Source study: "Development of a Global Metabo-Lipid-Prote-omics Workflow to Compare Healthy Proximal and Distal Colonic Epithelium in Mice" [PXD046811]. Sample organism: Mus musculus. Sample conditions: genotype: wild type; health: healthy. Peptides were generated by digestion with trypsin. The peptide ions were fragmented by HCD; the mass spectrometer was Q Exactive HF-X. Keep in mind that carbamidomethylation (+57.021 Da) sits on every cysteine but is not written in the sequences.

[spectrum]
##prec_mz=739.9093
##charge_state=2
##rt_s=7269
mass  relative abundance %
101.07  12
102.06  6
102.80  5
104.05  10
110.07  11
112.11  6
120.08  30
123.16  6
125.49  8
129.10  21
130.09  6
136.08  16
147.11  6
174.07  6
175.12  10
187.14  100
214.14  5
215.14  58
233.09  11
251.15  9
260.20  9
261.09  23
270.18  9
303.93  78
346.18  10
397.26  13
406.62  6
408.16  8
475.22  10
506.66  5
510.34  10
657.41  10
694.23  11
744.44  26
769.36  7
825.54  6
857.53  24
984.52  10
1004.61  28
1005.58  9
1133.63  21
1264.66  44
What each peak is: y1 (147.11) | y2 (260.20) | y3 (397.26) | y4 (510.34) | y5 (657.41) | y6 (744.44) | y7 (857.53) | y8 (1004.61) | y9 (1133.63) | y10 (1264.66) | b2 (215.14) | b3 (346.18) | b4 (475.22) | y1-H2O (129.10) | y1-NH3 (130.09) | a2 (187.14) | internal-ME-CO (233.09) | internal-LH (251.15) | internal-ME (261.09) | internal-MEF (408.16) | imm. E (102.06) | imm. M (104.05) | imm. H (110.07) | imm. F (120.08)
Rank 1: TIMEFLSFLHLK
Estimated confidence: firm, 99%
Modifications: none | Elemental formula: C71H111N15O17S | Matched intensity: 70% | Bond coverage: 10 of 11 | Protein's organism: Mus musculus | Neutral mass: 1477.804 Da